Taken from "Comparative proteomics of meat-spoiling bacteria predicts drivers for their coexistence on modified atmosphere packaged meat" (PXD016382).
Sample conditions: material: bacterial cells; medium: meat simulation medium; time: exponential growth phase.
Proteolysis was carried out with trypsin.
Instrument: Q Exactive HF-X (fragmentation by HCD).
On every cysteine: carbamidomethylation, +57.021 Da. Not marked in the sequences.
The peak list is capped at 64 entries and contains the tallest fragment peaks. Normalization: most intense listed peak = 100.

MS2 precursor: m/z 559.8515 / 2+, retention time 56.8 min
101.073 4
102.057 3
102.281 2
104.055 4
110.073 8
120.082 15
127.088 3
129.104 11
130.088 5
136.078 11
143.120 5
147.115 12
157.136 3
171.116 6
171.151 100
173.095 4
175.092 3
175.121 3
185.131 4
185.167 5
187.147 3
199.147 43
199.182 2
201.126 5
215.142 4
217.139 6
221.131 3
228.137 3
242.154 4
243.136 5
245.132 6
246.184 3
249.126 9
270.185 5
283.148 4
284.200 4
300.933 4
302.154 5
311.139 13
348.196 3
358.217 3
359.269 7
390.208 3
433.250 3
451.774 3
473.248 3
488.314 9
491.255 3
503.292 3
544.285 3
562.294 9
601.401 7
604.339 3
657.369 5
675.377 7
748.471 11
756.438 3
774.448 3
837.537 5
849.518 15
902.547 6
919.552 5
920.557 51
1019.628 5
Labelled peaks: y1 at 147.115, y2 at 246.184, y3 at 359.269, y4 at 488.314, y5 at 601.401, y6 at 748.471, y7 at 849.518, y8 at 920.557, y9 at 1019.628, b2 at 199.147, b3 at 270.185, y1-18 at 129.104, y1-17 at 130.088, y8-18 at 902.547, y8-18(2+) at 451.774, a2 at 171.151, int. VA-28 at 143.120, int. VA at 171.116, int. AT at 173.095, int. IE-28 at 215.142, int. TF-28 at 221.131, int. IE at 243.136, int. TF at 249.126, int. FIE at 390.208, int. ATFI at 433.250, int. TFIE at 491.255, int. FIEL at 503.292, Imm-E at 102.057, Imm-F at 120.082
Peptide call: VVATFIELVK [0.99]
Modified residues: none
Precursor error: +12.3 ppm
Matched intensity: 69%
Source protein: M20/M25/M40 family metallo-hydrolase (RAK27_08120, A0AAW9K5U7)
Protein's organism: Carnobacterium maltaromaticum
Observed mass: 1117.688 Da
Residues whose order the peaks leave open: none